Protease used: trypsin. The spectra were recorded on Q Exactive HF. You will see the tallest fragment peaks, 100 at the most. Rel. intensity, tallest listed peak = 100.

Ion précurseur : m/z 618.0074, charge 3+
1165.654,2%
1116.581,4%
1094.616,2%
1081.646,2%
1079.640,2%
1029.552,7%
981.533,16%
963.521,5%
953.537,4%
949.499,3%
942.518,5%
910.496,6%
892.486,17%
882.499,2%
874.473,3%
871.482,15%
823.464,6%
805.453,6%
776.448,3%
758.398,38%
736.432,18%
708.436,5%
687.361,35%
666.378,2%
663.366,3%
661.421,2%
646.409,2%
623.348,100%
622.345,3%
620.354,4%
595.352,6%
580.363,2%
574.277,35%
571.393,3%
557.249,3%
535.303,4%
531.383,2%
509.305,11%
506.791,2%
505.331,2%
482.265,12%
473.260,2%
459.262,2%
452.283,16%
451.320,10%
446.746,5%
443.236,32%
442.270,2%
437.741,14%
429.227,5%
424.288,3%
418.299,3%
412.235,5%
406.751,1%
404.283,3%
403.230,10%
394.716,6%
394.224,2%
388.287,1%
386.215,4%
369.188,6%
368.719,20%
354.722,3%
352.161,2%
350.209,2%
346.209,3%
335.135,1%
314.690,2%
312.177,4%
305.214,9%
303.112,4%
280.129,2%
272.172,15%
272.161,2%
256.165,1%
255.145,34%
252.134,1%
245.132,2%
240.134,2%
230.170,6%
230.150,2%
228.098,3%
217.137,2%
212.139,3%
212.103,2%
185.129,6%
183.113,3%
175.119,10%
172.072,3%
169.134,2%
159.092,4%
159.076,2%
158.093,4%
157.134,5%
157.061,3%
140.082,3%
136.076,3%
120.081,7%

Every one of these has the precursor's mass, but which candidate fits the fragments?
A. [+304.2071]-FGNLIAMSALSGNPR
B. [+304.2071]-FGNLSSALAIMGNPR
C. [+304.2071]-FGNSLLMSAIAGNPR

Answer: B
Ion types: b and y; matched: 9 for A, 20 for B and 9 for C.

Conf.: 99%
Ions assigned:
  175.119 y(1)
  272.172 y(2)
  386.215 y(3)
  443.236 y(4)
  574.277 y(5)
  687.361 y(6)
  758.398 y(7)
  871.482 y(8)
  942.518 y(9)
  1029.552 y(10)
  1116.581 y(11)
  452.283 b(1)
  509.305 b(2)
  623.348 b(3)
  736.432 b(4)
  823.464 b(5)
  910.496 b(6)
  981.533 b(7)
  1094.616 b(8)
  1165.654 b(9)
  158.093 y(1)-NH3
  255.145 y(2)-NH3
  369.188 y(3)-NH3
  557.249 y(5)-NH3
  805.453 b(5)-H2O
  892.486 b(6)-H2O
  963.521 b(7)-H2O
  424.288 a(1)
  595.352 a(3)
  708.436 a(4)
  882.499 a(6)
  953.537 a(7)
  157.134 internal AL-CO
  159.076 internal SA
  172.072 internal GN
  185.129 internal AL
  212.103 internal NP
  217.137 internal IM-CO
  245.132 internal IM
  256.165 internal ALA
  272.161 internal SAL
  303.112 internal MGN
  120.081 Imm-F
  305.214 tag ion